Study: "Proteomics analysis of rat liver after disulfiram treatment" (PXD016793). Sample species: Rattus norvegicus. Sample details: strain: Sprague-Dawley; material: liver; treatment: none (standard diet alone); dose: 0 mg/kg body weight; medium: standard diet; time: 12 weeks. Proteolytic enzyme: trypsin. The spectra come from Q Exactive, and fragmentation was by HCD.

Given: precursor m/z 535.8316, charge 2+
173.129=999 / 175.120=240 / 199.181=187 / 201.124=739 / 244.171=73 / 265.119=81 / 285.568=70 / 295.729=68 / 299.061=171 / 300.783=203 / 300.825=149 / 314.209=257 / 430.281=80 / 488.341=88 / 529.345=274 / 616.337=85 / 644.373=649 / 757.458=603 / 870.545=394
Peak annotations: {"175.120": "y1+ +R", "430.281": "y4+ +LAA", "529.345": "y5+ +V", "644.373": "y6+ +D", "757.458": "y7+ +L", "870.545": "y8+ +L", "201.124": "b2+ +SL", "314.209": "b3+ +L", "173.129": "a2+"}
Suggested sequence: SLLLDVLAAR
Estimated confidence: 99%
Alternative assignments: none in contention
Mods: none
Formula: C48H87N13O14
Calculated monoisotopic mass: 1069.6495 Da
Explained intensity: 78%
Order not fixed by the main ion series: S1-L2, L7-A9